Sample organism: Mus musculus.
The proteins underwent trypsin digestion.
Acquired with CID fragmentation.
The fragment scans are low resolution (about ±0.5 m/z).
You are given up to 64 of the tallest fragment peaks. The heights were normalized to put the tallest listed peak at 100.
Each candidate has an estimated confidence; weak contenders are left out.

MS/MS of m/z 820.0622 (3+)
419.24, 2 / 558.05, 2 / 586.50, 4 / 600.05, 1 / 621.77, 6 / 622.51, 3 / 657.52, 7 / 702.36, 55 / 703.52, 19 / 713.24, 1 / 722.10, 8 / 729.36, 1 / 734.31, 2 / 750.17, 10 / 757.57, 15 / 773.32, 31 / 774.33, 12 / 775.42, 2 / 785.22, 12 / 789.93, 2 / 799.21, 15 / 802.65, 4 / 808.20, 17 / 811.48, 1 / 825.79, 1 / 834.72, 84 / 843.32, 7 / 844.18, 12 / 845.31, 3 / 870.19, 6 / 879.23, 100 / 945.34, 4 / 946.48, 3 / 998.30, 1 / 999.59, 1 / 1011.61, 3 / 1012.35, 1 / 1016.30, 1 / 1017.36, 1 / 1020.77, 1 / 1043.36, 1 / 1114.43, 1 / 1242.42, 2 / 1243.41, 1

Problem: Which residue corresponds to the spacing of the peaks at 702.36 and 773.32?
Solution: The residue matching the gap of 70.96 is alanine (A), residue mass 71.04.

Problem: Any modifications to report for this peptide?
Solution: Yes, the following: a TMT 6/10/11-plex tag on the N-terminus and carbamidomethylation on C1.

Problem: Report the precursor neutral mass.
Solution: It comes to 2457.165 Da, via (m/z − 1.00728) × 3.

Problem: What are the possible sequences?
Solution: (tmt)-C(cam)PLEEGQAGAAEATAAPSVEDR (prob. 99%)

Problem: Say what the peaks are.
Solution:
ion	m/z
y3 +EDR	419.24
y6 +PSV	702.36
y7 +A	773.32
y8 +A	844.18
y9 +T	945.34
b10(2+)	621.77
b11(2+) +A	657.52
b12(2+) +E	722.10
b13(2+) +A	757.57
b14(2+) +T	808.20
b15(2+) +A	843.32
b16(2+) +A	879.23
b15-H2O(2+)	834.72
b19-H2O(2+)	1011.61
b14-H2O(2+) or b14-NH3(2+)	799.21
y6 iso1	703.52
y7 iso1	774.33
y8 iso1	845.31
y9 iso1	946.48

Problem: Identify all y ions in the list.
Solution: y3, y6, y7, y8 and y9.

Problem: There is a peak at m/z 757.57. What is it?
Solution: m/z 757.57 is labelled b13(2+), which refers to the first 13 residues (CPLEEGQAGAAEA), charge 2+.

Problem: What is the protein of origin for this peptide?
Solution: G-protein-signaling modulator 1 (Gpsm1, Q6IR34), residues 513 to 534.